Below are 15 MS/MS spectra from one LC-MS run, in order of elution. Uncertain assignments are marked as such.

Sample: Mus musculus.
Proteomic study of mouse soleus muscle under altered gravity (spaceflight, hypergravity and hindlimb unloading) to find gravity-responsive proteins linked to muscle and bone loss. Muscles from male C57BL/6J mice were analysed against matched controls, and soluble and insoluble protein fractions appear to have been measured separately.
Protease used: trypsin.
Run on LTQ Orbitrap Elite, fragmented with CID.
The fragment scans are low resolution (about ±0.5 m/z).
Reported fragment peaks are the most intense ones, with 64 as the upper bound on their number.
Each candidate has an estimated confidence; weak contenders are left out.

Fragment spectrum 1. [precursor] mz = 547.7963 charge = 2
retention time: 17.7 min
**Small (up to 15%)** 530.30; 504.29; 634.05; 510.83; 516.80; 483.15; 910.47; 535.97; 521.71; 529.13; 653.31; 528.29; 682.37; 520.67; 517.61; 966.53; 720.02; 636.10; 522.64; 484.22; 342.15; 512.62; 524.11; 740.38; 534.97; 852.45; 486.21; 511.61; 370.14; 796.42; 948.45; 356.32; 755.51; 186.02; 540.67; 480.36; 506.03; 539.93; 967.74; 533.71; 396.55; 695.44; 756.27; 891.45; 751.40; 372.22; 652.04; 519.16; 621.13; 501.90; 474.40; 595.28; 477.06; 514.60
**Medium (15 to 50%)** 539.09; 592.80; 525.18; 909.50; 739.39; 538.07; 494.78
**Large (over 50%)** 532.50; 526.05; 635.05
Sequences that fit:
* K[Carbamidomethyl]GIGPTYSSK: 30%
* [Carbamidomethyl]-KGIGPTYSSK: 10%
The doubt is over which residue is modified.
Fragment matches (first sequence): b3 = 356.32 | p-H2O++ = 539.09 | y6 = 682.37 | y7 = 739.39 | y7 13C = 740.38 | y8 = 852.45 | y9-H2O = 891.45 | y9 = 909.50 | y9 13C = 910.47 | b9 = 948.45

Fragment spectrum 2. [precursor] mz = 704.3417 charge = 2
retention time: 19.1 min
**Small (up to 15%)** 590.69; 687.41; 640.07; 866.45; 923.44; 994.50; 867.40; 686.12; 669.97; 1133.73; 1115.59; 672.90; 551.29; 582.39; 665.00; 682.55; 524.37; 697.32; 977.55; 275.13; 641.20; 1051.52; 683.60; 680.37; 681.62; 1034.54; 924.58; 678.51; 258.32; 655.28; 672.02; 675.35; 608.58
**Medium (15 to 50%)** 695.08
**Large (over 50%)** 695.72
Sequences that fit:
* EVK[Carbamidomethyl]QGEEFEQK: 45%
* EVKQGE[Carbamidomethyl]EFEQK: 25%
The doubt is over which residue is modified.
Fragment matches (first sequence): y4 = 551.29 | y9++ = 590.69 | y10++ = 640.07 | p-H2O++ = 695.72 | y7 = 866.45 | y7 13C = 867.40 | y8 = 994.50

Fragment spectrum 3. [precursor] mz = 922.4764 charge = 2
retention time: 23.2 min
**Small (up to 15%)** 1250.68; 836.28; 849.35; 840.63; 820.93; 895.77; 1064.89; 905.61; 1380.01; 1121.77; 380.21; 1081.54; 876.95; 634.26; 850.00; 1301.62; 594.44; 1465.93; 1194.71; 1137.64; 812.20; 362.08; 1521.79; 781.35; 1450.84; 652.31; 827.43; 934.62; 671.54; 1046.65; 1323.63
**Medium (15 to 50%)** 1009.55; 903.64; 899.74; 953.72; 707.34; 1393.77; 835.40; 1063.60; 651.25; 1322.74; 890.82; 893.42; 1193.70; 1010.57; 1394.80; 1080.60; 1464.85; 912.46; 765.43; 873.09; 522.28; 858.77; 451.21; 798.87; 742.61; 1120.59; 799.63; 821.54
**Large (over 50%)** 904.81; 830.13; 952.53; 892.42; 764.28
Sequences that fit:
* GQH[Carbamidomethyl]AAEIQPLAQSHATK: 75%
Fragment matches: b3-H2O = 362.08 | b3 = 380.21 | b4 = 451.21 | b5 = 522.28 | b6-NH3 = 634.26 | b6 = 651.25 | b6 13C = 652.31 | y6 = 671.54 | b7 = 764.28 | b7 13C = 765.43 | y15++ = 830.13 | b8 = 892.42 | b8 13C = 893.42 | y9-H2O = 934.62 | y9 = 952.53 | y9 13C = 953.72 | y10-NH3 = 1063.60 | y10 = 1080.60 | y10 13C = 1081.54 | y11 = 1193.70 | y11 13C = 1194.71 | b12 = 1301.62 | y12 = 1322.74 | y12 13C = 1323.63 | y13 = 1393.77 | y13 13C = 1394.80 | y14 = 1464.85 | y14 13C = 1465.93

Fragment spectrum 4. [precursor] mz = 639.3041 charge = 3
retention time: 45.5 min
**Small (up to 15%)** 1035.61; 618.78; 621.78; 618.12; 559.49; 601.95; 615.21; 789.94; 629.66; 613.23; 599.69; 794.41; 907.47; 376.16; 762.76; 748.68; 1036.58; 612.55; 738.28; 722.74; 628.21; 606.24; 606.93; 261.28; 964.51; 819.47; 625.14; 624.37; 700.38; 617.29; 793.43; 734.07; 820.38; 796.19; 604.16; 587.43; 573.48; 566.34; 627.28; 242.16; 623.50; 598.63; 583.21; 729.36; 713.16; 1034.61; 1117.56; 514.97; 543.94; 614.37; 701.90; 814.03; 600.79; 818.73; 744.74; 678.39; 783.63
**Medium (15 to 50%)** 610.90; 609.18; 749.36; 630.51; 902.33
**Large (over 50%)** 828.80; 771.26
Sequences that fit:
* IM[Oxidation]DPNIVGNEH[Carbamidomethyl]YDVAR: 45%
* IM[Oxidation]DPNIVGNE[Carbamidomethyl]HYDVAR: 15%
* IM[Oxidation]DPNIVGNEHYD[Carbamidomethyl]VAR: 10%
The doubt is over which residue is modified.
Fragment matches (first sequence): b2 = 261.28 | b3 = 376.16 | y9++ = 559.49 | b5 = 587.43 | y15+++ = 601.95 | y10++ = 609.18 | b6 = 700.38 | y13++ = 771.26 | y14++ = 828.80 | y15++ = 902.33 | y9 = 1117.56

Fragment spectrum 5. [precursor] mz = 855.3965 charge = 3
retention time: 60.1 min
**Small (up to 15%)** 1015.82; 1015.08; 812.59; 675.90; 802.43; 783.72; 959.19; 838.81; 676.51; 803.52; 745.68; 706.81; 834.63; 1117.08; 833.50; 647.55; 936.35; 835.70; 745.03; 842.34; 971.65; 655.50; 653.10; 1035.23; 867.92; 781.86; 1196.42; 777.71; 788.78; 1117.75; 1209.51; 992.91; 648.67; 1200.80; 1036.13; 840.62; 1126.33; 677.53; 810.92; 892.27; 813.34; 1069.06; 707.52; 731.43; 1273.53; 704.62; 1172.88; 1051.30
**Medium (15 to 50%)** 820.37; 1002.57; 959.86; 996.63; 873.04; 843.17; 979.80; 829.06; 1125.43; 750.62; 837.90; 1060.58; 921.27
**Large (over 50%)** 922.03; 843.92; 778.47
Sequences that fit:
* EWGYASHNGPDHWH[Carbamidomethyl]ELYPIAK: 30%
* EWGYASHNGPDH[Carbamidomethyl]WHELYPIAK: 25%
* EWGYASHNGPDHWHE[Carbamidomethyl]LYPIAK: 15%
The doubt is over which residue is modified.
Fragment matches (first sequence): y10++ = 675.90 | y6 = 704.62 | y19+++ = 750.62 | y12++ = 781.86 | y20+++ = 812.59 | b7-H2O = 813.34 | y7 = 833.50 | y14++ = 867.92 | b15-H2O++ = 922.03 | y15++ = 936.35 | y16++ = 979.80 | b9 = 1002.57 | y17++ = 1015.08 | b17++ = 1069.06 | b18++ = 1117.75 | y19++ = 1125.43

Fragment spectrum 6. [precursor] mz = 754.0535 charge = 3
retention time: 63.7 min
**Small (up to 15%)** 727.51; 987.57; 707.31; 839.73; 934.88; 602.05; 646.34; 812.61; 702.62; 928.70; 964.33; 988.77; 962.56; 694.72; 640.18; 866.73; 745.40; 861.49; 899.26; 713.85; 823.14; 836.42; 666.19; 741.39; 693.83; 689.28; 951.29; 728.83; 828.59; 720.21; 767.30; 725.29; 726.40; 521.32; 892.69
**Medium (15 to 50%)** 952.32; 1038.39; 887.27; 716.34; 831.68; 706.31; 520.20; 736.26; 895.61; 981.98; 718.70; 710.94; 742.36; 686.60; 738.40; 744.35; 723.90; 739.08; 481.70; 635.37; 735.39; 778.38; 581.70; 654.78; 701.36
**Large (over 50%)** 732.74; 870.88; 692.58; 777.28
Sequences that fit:
* LATALQKLEEAEK[Carboxymethyl]AADESER: 30%
Fragment matches: y4 = 520.20 | y4 13C = 521.32 | y6 = 706.31 | y6 13C = 707.31 | b13++ = 742.36 | y7 = 777.28 | y7 13C = 778.38 | y14++ = 831.68 | b16++ = 870.88 | y16++ = 952.32 | y18++ = 1038.39

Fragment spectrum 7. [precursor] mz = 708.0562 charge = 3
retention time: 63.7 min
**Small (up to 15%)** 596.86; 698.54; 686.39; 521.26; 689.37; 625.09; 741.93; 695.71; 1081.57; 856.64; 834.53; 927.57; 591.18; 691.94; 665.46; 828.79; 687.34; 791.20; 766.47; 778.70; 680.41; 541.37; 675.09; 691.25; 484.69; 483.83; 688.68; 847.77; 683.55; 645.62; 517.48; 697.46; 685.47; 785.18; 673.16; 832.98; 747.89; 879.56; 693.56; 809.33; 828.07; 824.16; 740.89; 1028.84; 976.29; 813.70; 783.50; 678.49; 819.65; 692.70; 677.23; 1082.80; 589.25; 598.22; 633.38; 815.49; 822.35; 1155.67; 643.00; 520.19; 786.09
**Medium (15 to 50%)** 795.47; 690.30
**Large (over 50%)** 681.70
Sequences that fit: no confident match

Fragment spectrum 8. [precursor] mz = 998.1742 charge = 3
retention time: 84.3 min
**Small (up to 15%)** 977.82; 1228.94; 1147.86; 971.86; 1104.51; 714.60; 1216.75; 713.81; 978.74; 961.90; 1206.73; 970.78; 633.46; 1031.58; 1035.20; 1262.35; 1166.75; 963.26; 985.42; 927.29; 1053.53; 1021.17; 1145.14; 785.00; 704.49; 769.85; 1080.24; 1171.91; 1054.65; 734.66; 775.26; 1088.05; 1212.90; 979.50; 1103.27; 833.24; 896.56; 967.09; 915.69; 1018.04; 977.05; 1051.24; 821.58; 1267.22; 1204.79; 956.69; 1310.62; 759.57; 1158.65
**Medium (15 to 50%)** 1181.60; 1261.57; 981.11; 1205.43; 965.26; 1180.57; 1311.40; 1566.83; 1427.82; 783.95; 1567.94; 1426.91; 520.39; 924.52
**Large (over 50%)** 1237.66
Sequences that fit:
* DSTQ[Deamidated]TPAIAPQSQPAATDSSVSVQKLSFK via the M+2 peak: 25%
* DSTQTPAIAPQSQPAATDSSVSVQKLSFK via the M+3 peak: 10%
* DSTQTPAIAPQSQPAATDSSVSVQ[Deamidated]KLSFK via the M+2 peak: 10%
Either deamidation, or the instrument picked a heavier isotope.
Fragment matches (first sequence): y16++ = 833.24 | y20++ = 1053.53 | y22++ = 1145.14 | b12-H2O or y23++ = 1180.57 | b12-NH3 = 1181.60

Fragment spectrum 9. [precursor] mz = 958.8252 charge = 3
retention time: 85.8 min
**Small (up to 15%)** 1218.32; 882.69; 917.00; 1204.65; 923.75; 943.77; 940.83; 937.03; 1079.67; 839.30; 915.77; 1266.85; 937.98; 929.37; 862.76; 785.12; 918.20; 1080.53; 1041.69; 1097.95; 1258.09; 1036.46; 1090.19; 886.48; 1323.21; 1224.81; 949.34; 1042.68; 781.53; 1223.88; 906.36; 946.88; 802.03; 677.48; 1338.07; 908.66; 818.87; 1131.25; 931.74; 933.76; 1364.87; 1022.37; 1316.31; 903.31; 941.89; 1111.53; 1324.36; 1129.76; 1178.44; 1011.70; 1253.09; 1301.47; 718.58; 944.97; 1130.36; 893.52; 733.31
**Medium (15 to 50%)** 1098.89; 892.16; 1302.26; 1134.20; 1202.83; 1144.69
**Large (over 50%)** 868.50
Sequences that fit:
* SLAPAFESFC[Carbamidomethyl]QGN[Deamidated]RGPLPLLGQSEAVK: 50%
* SLAPAFESFC[Carbamidomethyl]QGNRGPLPLLGQ[Deamidated]SEAVK: 20%
* SLAPAFESFC[Carbamidomethyl]Q[Deamidated]GNRGPLPLLGQSEAVK: 10%
The doubt is over which residue is modified.
Fragment matches (first sequence): y24+++ = 868.50 | y25+++ = 892.16 | y10 = 1041.69 | y10 13C = 1042.68 | y21++ = 1144.69 | y22++ = 1218.32 | y24++ = 1302.26

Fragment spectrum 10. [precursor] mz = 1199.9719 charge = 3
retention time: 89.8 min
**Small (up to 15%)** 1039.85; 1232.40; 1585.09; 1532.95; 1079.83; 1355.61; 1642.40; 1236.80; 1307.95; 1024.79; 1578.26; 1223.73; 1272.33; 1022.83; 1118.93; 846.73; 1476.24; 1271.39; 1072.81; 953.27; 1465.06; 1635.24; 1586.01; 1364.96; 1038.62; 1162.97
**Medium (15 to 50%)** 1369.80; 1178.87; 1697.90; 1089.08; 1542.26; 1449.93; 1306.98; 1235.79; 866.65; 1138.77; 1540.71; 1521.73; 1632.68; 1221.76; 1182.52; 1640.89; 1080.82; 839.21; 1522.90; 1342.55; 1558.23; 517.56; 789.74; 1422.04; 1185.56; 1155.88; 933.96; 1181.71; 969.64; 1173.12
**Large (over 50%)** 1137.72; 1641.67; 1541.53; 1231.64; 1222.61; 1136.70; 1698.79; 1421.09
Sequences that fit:
* LIASVADDEAAVPNNKITVVGVGQVGM[Oxidation]AC[Carbamidomethyl]AISILGK via the M+1 peak: 65%
* LIASVADDEAAVPNNKITVVGVGQ[Deamidated]VGM[Oxidation]AC[Carbamidomethyl]AISILGK: 15%
Fragment matches (first sequence): y5 = 517.56 | b11-H2O or y31+++ = 1038.62 | b21++ = 1039.85 | y10 = 1079.83 | b22++ = 1089.08 | y11 = 1136.70 | b12-H2O = 1137.72 | b12-H2O 13C = 1138.77 | b12 = 1155.88 | b24++ = 1181.71 | y24++ = 1221.76 | b25++ = 1231.64 | y12 = 1235.79 | y12 13C = 1236.80 | y25++ = 1271.39 | y26++ = 1306.98 | y27++ = 1342.55 | y14 = 1421.09 | y14 13C = 1422.04 | b33++ = 1640.89

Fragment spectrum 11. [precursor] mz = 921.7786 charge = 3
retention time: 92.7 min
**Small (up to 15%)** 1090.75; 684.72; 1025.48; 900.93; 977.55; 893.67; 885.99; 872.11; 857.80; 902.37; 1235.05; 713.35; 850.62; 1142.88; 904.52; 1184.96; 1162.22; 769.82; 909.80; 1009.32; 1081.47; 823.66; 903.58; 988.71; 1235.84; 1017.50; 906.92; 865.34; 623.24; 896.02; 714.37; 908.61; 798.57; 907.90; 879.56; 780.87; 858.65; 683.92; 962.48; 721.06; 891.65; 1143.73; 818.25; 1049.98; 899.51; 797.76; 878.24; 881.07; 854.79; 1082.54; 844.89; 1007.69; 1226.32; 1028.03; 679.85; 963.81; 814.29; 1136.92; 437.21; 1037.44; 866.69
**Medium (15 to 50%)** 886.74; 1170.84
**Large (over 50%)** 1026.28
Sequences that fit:
* FFEC[Carbamidomethyl]EPPAASWAVQ[Deamidated]PHFGLPTAFR: 70%
Fragment matches: y19+++ = 684.72 | b5 = 713.35 | b5 13C = 714.37 | y16++ = 893.67 | y8 = 908.61 | y18++ = 977.55 | y19++ = 1026.28 | y20++ = 1090.75 | y21++ = 1170.84 | y22++ = 1235.05

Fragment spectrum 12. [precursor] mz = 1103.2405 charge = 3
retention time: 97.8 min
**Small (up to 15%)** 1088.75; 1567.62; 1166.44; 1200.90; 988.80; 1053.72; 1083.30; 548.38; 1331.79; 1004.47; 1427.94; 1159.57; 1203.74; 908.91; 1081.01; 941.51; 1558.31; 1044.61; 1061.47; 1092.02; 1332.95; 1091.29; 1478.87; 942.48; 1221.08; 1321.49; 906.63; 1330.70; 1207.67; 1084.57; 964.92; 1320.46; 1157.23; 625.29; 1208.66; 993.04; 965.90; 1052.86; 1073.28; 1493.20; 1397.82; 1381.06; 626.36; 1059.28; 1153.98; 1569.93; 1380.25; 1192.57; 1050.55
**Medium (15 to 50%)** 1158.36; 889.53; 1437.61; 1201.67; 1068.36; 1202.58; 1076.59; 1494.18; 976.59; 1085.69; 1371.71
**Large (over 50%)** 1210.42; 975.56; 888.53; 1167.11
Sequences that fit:
* QAGVATKGPNEYIQEIEFENLSPGSVIIFR via the M+1 peak: 85%
Fragment matches: y4 = 548.38 | y8 = 888.53 | y8 13C = 889.53 | y9 = 975.56 | y9 13C = 976.59 | b18++ = 988.80 | y10 = 1088.75 | b21++ = 1166.44 | b22++ = 1210.42 | b25++ = 1330.70 | y12 = 1331.79 | y12 13C = 1332.95 | b26++ = 1380.25 | b27-H2O++ = 1427.94 | y13 = 1478.87 | b28++ = 1493.20

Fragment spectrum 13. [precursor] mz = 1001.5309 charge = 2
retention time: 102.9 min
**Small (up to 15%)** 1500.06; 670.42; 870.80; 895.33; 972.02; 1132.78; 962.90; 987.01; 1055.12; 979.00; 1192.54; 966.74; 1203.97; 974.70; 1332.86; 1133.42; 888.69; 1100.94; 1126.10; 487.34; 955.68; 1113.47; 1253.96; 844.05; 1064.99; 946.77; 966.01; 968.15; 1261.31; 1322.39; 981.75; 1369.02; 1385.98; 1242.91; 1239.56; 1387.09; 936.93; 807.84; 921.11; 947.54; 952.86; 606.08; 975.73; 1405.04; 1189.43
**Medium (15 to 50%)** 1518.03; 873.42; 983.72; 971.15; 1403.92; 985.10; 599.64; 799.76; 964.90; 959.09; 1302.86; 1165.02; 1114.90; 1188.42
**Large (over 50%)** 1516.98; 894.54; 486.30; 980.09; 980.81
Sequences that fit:
* ITPFEEK[Carbamyl]MIAEAIPELK: 55%
* [Carbamyl]-ITPFEEKMIAEAIPELK: 20%
The doubt is over which residue is modified.
Fragment matches (first sequence): y4 = 486.30 | y4 13C = 487.34 | y5 = 599.64 | y6 = 670.42 | y7 = 799.76 | y8 = 870.80 | b7 = 888.69 | y15++ = 894.54 | y9-NH3 = 966.74 | y9 = 983.72 | y10 = 1114.90 | b9 = 1132.78 | b10 = 1203.97 | b11 = 1332.86 | b12-H2O = 1385.98 | b12-H2O 13C = 1387.09 | b12 = 1403.92 | b12 13C = 1405.04 | b13-NH3 = 1500.06 | b13 = 1516.98 | b13 13C = 1518.03

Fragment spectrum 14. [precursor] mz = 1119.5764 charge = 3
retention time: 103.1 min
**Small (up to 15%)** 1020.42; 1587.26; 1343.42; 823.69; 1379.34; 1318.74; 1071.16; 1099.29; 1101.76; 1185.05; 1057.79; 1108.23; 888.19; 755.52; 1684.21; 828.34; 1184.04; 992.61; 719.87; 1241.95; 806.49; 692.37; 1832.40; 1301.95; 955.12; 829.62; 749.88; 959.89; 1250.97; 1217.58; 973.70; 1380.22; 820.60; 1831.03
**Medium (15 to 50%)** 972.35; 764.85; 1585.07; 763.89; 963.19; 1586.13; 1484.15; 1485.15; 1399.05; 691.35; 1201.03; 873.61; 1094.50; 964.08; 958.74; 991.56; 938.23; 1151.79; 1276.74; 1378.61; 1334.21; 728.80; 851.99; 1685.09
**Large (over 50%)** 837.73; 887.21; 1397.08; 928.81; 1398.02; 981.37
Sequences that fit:
* NFTGRNDAN[Deamidated]PETHAFVTSPEIVTALAIAGTLK: 60%
* NFTGRN[Deamidated]DANPETHAFVTSPEIVTALAIAGTLK: 20%
* N[Deamidated]FTGRNDANPETHAFVTSPEIVTALAIAGTLK: 5%
The doubt is over which residue is modified.
Fragment matches (first sequence): b14++ = 763.89 | b15++ = 837.73 | b16++ = 887.21 | b17-H2O++ = 928.81 | y10 = 958.74 | y10 13C = 959.89 | b18-H2O++ = 972.35 | b18++ = 981.37 | b9 = 991.56 | b9 13C = 992.61 | y20++ = 1020.42 | y11 = 1057.79 | y23++ = 1184.04 | b11 = 1217.58 | b23++ = 1250.97 | y25++ = 1276.74 | b12 = 1318.74 | b26++ = 1378.61 | y14 = 1397.08 | y14 13C = 1398.02 | y16 = 1585.07 | y16 13C = 1586.13 | y17 = 1684.21 | y17 13C = 1685.09 | y18 = 1831.03

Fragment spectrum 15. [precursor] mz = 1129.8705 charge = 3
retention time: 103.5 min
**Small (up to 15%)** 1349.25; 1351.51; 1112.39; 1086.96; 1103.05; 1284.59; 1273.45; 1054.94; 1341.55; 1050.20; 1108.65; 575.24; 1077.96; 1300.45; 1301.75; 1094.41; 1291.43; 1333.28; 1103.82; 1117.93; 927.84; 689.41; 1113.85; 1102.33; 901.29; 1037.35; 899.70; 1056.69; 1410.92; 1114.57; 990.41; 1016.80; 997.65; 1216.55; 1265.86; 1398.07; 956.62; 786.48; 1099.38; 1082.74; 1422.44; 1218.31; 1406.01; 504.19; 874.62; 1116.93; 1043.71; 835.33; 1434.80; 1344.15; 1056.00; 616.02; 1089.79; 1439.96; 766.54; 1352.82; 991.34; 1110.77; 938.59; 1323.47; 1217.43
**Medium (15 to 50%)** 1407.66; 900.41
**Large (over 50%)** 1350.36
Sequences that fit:
* C[Pyro-carbamidomethyl]C[Carbamidomethyl]AEANPPAC[Carbamidomethyl]YGTVLAEFQPLVEEPKNLVK: 40%
Fragment matches: b5 = 575.24 | y24+++ = 900.41 | y16++ = 927.84 | y23++ = 1301.75 | y24++ = 1350.36 | y25++ or a13 = 1407.66